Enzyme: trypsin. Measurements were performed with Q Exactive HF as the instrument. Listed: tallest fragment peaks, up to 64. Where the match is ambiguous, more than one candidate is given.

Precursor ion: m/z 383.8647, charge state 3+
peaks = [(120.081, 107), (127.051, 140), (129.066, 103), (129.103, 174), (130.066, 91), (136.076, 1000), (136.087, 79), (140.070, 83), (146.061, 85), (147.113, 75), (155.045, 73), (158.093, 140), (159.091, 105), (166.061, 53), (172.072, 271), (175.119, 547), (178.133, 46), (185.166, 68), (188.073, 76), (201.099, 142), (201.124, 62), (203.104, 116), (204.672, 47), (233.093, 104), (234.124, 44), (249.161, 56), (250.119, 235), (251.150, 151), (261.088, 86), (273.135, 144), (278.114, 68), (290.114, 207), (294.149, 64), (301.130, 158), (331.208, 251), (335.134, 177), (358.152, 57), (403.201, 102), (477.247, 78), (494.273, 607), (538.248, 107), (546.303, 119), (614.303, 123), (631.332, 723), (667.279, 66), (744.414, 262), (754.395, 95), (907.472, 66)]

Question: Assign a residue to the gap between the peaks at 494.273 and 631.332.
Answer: Difference 137.059, in line with histidine (H) (residue mass 137.059).

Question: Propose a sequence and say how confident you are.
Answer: AGNYIHYGVR
Conf.: 0.99

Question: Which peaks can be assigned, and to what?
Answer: 175.119 y1; 331.208 y3; 494.273 y4; 631.332 y5; 744.414 y6; 907.472 y7; 129.066 b2; 158.093 y1-17; 477.247 y4-17; 614.303 y5-17; 172.072 GN internal; 250.119 NY-28 internal; 251.150 IH internal; 273.135 HY-28 internal; 278.114 NY internal; 301.130 HY internal; 335.134 GNY internal; 358.152 HYG internal; 136.076 immonium Y

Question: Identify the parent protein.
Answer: Transketolase (tktA, B4EUH6, Proteus mirabilis), residues 401 to 410.

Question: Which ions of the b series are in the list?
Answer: b2.